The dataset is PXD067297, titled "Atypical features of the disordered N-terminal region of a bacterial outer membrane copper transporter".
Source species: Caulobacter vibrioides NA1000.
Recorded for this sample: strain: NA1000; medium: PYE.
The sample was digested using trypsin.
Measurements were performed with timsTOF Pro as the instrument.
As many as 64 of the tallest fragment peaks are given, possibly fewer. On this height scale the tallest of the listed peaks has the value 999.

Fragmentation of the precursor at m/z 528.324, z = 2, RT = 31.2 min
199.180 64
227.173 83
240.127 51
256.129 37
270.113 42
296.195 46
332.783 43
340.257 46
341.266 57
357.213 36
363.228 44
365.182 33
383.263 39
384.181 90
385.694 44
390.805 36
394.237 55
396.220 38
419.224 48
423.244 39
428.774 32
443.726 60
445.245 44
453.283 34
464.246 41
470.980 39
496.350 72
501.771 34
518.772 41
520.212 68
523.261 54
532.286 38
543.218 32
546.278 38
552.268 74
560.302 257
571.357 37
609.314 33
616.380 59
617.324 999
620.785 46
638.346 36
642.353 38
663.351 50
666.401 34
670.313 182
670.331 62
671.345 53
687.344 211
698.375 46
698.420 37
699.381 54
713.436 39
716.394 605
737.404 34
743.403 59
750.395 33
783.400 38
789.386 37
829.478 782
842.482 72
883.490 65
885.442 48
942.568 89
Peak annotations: 617.32 is y7, 829.48 is y9, 716.39 is y8, 560.30 is y6, 942.57 is y10, 227.17 is b2, 496.35 is b5, 199.18 is a2, 340.26 is b3, 698.38 is y8-H2O, 445.25 is y5-H2O, 383.26 is internal-LLVG, 256.13 is internal-GPT
Likeliest peptide: ILLVGPTGTGK
Probability correct: 99%
Alternatives: none found
Elemental formula: C48H86N12O14
Monoisotopic mass: 1054.6386 Da
Bond coverage: 5 of 10
Protein match: ATP-dependent Clp protease ATP-binding subunit ClpX (clpX, B8GX14)
Taxon: Caulobacter vibrioides
Measured neutral mass: 1054.633 Da
Residues whose order the peaks leave open: P6-K11